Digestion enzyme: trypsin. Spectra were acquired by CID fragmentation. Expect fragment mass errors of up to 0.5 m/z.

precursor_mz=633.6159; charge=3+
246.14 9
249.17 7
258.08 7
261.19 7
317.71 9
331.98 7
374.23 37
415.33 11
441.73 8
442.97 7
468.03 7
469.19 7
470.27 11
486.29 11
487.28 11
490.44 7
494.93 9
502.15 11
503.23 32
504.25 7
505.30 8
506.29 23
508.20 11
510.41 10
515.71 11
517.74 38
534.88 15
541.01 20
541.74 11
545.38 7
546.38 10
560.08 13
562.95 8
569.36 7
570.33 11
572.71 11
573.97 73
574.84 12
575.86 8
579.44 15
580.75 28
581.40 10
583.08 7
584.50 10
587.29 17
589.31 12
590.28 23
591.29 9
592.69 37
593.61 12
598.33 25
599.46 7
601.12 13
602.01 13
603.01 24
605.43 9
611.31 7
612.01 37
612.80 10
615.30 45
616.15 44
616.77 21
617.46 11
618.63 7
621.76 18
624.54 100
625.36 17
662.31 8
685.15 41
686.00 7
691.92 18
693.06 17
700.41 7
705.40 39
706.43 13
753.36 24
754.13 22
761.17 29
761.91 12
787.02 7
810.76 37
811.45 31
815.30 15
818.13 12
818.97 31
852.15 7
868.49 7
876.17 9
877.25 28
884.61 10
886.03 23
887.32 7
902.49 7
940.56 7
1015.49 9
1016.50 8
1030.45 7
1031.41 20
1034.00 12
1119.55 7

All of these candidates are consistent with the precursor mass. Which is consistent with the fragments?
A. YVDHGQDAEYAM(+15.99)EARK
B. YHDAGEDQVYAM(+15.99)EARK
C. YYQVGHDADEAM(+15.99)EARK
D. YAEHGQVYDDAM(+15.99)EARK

YVDHGQDAEYAM(+15.99)EARK, candidate A. Totals of matched b and y ions: 19 for A, 12 for B, 10 for C and 7 for D.

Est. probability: 0.95
Annotation: y(3) (374.23); y(4) (503.23); y(14)++ (818.97); y(13)++ (761.17); b(7) (815.30); b(9)++ or y(13)+++ (508.20); b(9) (1015.49); y(4) isotope (504.25); b(4)++ (258.08); b(6) (700.41)